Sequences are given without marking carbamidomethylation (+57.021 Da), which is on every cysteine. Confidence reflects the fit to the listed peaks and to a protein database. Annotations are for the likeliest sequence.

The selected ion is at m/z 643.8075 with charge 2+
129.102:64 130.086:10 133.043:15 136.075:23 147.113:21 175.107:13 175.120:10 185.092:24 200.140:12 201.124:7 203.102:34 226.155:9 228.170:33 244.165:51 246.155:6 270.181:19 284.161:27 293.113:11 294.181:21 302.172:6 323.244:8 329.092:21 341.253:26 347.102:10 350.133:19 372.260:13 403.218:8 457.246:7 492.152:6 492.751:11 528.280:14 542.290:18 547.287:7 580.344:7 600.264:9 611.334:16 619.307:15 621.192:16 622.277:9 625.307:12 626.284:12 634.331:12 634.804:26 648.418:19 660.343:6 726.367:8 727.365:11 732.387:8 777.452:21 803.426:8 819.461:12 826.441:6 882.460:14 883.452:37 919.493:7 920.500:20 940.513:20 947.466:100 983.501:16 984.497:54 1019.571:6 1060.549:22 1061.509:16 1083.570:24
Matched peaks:
147.113	y1
244.165	y2
372.260	y3
777.452	y6
940.513	y7
347.102	b3
129.102	y1-H2O
130.086	y1-NH3
226.155	y2-H2O
329.092	b3-H2O
492.152	b4-H2O
621.192	b5-H2O
634.804	precursor-H2O(2+)
133.043	imm C(cam)
136.075	imm Y
Plausible peptides:
#1 EGCYEYLKPK (firm)
Monoisotopic mass: 1285.6013 Da | Precursor error: -0.6 ppm | Explained intensity: 28% | Bonds covered: 5 of 9 | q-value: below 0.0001 | Observed mass: 1285.600 Da | Residues the ladder does not order: E1-C3, E5-L7

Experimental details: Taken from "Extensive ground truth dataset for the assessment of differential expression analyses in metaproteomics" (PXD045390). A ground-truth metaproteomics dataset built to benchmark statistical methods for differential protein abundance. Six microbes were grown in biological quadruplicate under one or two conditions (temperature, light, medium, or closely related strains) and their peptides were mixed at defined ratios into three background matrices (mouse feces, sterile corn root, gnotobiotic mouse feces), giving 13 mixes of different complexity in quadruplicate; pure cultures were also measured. The enzyme used for digestion was trypsin. Recorded with HCD fragmentation (instrument: Orbitrap Exploris 480).